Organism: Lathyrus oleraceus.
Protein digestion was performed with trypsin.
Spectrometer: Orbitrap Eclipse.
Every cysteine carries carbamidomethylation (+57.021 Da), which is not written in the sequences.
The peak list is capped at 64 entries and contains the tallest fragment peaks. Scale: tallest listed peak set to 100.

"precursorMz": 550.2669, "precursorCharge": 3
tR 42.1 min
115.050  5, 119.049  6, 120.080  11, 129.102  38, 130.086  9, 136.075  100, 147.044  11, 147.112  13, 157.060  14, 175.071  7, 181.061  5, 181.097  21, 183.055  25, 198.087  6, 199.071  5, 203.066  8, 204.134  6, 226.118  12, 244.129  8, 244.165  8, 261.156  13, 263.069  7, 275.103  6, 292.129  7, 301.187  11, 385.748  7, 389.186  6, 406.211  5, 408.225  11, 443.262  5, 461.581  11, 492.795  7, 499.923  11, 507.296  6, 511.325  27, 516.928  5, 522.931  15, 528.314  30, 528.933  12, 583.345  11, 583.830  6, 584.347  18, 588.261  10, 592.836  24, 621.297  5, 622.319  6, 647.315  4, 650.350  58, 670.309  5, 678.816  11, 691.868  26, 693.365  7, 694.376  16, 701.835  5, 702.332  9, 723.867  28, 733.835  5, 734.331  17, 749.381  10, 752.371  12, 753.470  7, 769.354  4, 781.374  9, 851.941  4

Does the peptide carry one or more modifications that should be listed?
Yes. The peptide carries the following: oxidation on M3.

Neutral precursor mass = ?
1647.779 Da, calculated as (m/z − 1.00728) × 3.

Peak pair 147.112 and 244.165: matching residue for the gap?
The gap equals 97.053 and corresponds to proline (P), which has a residue mass of 97.053.

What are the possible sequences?
SDM(ox)DEAVDRLTVGPK
Confidence in the match: 99%

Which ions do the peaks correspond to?
650.350: y12++
129.102: y1-H2O
528.314: y10++
723.867: y13++
691.868: y13-CH4SO++
592.836: y11++
147.112: y1
528.933: p-CH4SO+++
301.187: y3
749.381: y14-CH4SO++
781.374: y14++
130.086: y1-NH3
244.165: y2
203.066: b2
492.795: y9++
385.748: y7++
175.071: a2
583.830: y11-H2O++
443.262: y8++
Another precursor seems to contribute: YQNDKEVM(ox)DVFNK/3 at m/z 549.26, with y2 261.156, b2 292.129, y3 408.225, y4 507.296, y5 622.319, y6 769.354